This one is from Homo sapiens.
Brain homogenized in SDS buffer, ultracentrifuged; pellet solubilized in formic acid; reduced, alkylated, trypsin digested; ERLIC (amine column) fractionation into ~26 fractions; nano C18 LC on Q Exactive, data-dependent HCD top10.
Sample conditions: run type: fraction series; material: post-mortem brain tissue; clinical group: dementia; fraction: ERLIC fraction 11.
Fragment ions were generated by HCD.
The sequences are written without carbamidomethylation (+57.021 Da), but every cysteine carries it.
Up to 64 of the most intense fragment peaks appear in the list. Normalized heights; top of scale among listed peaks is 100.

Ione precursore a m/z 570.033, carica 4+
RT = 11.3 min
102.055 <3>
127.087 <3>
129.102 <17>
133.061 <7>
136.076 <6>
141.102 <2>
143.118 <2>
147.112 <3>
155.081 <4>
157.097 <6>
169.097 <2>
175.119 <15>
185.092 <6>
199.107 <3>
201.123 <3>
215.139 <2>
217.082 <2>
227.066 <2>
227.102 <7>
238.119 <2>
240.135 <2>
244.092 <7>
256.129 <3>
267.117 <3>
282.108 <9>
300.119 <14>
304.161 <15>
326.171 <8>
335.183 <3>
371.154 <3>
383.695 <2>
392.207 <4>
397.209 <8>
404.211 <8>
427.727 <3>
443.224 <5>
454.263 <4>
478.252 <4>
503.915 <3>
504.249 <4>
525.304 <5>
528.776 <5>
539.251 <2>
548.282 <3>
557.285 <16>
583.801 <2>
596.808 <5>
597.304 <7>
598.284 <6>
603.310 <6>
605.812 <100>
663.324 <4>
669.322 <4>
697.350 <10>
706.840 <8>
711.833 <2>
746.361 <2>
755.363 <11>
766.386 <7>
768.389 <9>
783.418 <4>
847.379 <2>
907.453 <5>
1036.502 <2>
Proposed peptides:
- DQKPEVAPSDPGTTAPPREER: 99%
Modifications: none | Monoisotopic mass: 2276.1033 Da | Share of listed intensity explained: 80% | Bond coverage: 14 of 20 | Organism: Homo sapiens | Neutral mass: 2276.103 Da | Order not fixed by the main ion series: D1-Q2, K3-E5, P16-E19
Annotated peaks: Imm-E = 102.055, int. PG-28 = 127.087, int. AP-28 = 141.102, int. PG = 155.081, int. PS-28 = 157.097, int. AP = 169.097, y1 = 175.119, int. PS = 185.092, int. PE-28 = 199.107, b2-17 = 227.066, int. PE = 227.102, int. APS-18 = 238.119, b2 = 244.092, int. APS = 256.129, int. PSD-18 = 282.108, int. PSD = 300.119, y2 = 304.161, int. PEV = 326.171, int. APSD = 371.154, y6-17^2 = 383.695, y6^2 = 392.207, int. PEVA = 397.209, y11^3 = 404.211, y7^2 = 427.727, int. KPEV = 454.263, y8^2 = 478.252, y14^3 = 503.915, y14^3 13C = 504.249, y9^2 = 528.776, y10-18^2 = 548.282, y10^2 = 557.285, y11-18^2 = 596.808, y11-17^2 = 597.304, b5 = 598.284, y11^2 = 605.812, y12^2 = 663.324, b6 = 697.350, y13^2 = 706.840, y14-18^2 = 746.361, y14^2 = 755.363, y6-17 = 766.386, b7 = 768.389, y6 = 783.418